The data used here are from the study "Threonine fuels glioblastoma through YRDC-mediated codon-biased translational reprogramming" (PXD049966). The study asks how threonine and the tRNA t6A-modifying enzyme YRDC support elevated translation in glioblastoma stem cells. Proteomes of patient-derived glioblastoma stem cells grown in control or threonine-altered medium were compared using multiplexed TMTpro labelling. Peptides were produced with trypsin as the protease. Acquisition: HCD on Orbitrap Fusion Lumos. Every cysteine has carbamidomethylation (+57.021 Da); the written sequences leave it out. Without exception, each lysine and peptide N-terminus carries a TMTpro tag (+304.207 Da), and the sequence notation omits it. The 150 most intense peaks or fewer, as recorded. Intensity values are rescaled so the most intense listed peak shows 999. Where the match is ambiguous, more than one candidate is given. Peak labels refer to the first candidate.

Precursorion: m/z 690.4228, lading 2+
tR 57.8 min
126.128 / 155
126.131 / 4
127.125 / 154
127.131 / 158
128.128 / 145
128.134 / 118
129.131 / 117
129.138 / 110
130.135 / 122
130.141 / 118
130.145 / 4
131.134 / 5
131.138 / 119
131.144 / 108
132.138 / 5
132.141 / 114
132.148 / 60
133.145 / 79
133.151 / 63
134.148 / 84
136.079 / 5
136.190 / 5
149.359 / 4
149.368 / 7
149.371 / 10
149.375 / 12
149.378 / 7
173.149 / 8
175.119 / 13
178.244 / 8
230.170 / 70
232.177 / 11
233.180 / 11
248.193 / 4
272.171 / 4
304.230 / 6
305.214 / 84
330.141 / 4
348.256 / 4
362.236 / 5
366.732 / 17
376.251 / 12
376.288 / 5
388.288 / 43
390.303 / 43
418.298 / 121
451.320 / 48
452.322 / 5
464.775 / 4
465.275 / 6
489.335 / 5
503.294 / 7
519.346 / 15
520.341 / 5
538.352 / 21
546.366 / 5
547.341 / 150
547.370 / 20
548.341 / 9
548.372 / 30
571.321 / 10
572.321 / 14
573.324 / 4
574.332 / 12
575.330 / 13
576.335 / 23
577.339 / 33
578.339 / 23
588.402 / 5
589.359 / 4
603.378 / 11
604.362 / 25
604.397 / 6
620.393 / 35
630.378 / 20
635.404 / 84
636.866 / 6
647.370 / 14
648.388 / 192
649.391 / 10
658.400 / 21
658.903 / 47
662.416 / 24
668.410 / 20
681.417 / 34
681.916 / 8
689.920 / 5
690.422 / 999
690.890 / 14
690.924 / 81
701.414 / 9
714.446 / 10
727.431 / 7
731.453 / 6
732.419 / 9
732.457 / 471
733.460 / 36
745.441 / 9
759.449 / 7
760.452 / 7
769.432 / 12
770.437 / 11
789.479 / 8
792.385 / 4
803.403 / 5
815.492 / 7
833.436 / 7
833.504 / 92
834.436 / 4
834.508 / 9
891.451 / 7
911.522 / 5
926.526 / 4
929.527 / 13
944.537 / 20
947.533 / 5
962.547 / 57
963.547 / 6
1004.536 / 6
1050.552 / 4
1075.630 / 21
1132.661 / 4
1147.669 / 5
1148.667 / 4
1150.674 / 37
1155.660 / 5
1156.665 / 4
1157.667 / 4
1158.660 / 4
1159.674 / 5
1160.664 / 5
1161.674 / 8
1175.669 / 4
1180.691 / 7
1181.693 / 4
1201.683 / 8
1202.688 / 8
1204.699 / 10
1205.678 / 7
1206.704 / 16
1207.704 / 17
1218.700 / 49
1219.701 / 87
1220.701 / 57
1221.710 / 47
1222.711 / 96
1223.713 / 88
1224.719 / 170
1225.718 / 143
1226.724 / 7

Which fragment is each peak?
451.320 y1 +K
538.352 y2 +S
635.404 y3 +P
732.457 y4 +P
366.732 y4++
833.504 y5 +T
962.547 y6 +E
418.298 b1 +L
547.341 b2 +E
648.388 b3 +T
745.441 b4 +P
929.527 b6 +PS
520.341 y2-H2O
714.446 y4-H2O
815.492 y5-H2O
944.537 y6-H2O
630.378 b3-H2O
727.431 b4-H2O
911.522 b6-H2O
390.303 a1
519.346 a2
620.393 a3
681.417 p-H2O++
690.422 p++
305.214 intact tag
126.128 reporter ion
126.131 reporter ion
127.125 reporter ion
127.131 reporter ion
128.128 reporter ion
128.134 reporter ion
129.131 reporter ion
129.138 reporter ion
130.135 reporter ion
130.141 reporter ion
130.145 reporter ion
131.134 reporter ion
131.138 reporter ion
131.144 reporter ion
132.138 reporter ion
132.141 reporter ion
132.148 reporter ion
133.145 reporter ion
133.151 reporter ion
134.148 reporter ion
452.322 y1 isotope
548.341 b2 isotope
649.391 b3 isotope
681.916 p-H2O++ isotope
690.924 p++ isotope
733.460 y4 isotope
834.508 y5 isotope
963.547 y6 isotope

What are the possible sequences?
  LETPPSK 0.99

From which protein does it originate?
Nuclear pore complex protein Nup214 (NUP214, P35658), residues 1310 to 1316.

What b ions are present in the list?
b1, b2, b3, b4 and b6.

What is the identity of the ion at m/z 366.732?
The peak at m/z 366.732 is the ion y4++, which here means the last 4 residues (PPSK), charge 2+.